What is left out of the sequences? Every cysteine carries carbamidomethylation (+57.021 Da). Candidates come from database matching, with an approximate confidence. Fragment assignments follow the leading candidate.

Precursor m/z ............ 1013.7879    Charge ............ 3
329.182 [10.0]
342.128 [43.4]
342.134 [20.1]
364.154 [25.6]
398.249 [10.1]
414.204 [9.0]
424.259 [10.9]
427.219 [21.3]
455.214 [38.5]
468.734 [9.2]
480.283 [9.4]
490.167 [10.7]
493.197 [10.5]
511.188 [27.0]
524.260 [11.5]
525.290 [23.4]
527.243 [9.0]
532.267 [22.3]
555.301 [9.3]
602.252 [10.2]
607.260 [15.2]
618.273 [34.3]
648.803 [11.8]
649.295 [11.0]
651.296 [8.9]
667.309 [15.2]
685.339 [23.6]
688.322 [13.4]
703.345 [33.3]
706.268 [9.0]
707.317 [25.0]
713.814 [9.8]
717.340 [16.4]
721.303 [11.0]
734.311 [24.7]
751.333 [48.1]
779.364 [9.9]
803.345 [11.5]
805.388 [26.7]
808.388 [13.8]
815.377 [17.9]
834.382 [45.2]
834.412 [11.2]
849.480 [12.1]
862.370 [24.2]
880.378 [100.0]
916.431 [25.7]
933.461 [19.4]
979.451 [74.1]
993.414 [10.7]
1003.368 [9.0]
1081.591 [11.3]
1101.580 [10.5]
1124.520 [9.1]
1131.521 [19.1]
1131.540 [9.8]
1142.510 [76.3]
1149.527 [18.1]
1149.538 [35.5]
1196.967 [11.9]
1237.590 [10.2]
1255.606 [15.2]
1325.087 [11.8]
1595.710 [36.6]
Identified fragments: y_6 (751.333) | y_7 (880.378) | y_8 (979.451) | y_9 (1142.510) | y_10 (1255.606) | b_3 (329.182) | b_6 (703.345) | b_7 (834.382) | b_8 (933.461) | b_10 (1149.527) | y_6-NH3 (734.311) | y_7-H2O (862.370) | y_9-H2O (1124.520) | y_10-H2O (1237.590) | b_4-H2O (424.259) | b_6-H2O (685.339) | b_8-NH3 (916.431) | b_10-H2O (1131.521) | int. PED (342.128) | int. PEDI (455.214) | int. TDFM(ox) (511.188) | int. PEDIY (618.273)
Matches:
- QVTLTCMVTDFM(ox)PEDIYVEW(diox)TNNGK (very weak)
Measured neutral mass: 3038.342 Da

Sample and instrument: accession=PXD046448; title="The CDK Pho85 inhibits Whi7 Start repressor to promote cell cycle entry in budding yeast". The sample analysed here came from Saccharomyces cerevisiae. Phosphoproteomics of budding yeast comparing wild-type and pho85 deletion cells expressing GAL1-driven WHI7-HA induced with beta-estradiol. Whi7 was immunoprecipitated and phosphopeptides were enriched to find Pho85-dependent phosphorylation. Sample conditions: genotype: wild type. Protease used: trypsin.